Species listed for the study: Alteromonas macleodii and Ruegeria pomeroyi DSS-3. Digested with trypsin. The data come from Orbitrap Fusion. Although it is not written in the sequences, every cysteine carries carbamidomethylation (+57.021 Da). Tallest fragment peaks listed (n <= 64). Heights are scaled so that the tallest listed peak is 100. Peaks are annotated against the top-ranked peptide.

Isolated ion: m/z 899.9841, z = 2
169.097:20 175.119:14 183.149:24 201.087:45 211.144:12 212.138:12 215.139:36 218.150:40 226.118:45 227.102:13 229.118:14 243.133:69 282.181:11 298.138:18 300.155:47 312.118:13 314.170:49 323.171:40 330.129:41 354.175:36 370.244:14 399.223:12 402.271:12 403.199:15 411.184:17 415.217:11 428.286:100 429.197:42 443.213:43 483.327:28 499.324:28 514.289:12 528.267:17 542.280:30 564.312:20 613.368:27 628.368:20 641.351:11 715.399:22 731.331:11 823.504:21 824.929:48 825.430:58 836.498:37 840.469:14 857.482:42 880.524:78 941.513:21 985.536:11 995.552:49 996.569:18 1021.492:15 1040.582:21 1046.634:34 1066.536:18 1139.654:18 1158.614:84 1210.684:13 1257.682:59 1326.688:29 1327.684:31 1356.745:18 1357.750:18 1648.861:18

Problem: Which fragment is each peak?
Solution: 215.139 -> a2 | 218.150 -> y2 | 243.133 -> b2 | 282.181 -> int API | 300.155 -> int AEV | 312.118 -> int EAE-H2O | 314.170 -> b3 | 330.129 -> int EAE | 399.223 -> int AEVV | 415.217 -> a4 | 428.286 -> y4 | 429.197 -> int EAEV | 443.213 -> b4 | 499.324 -> y5 | 514.289 -> a5 | 542.280 -> b5 | 613.368 -> y6 | 641.351 -> b6 | 823.504 -> y8 | 880.524 -> y9 | 995.552 -> y10 | 1158.614 -> y11 | 1257.682 -> y12 | 1356.745 -> y13 | 1357.750 -> y13 13C

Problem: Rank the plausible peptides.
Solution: IEAEVVYDGPINAPIAK
Match confidence: near certain, 99%
Looks chimeric with: KQIIPAGQPLPPQPSANEISPEALAK, charge 3, m/z 898.83; its peaks: 370.244 -> b3 | 402.271 -> y4 | 483.327 -> b4 | 628.368 -> y6 | 715.399 -> y7 | 836.498 -> b8 | 1046.634 -> b10 | 1326.688 -> y13 | 1648.861 -> y16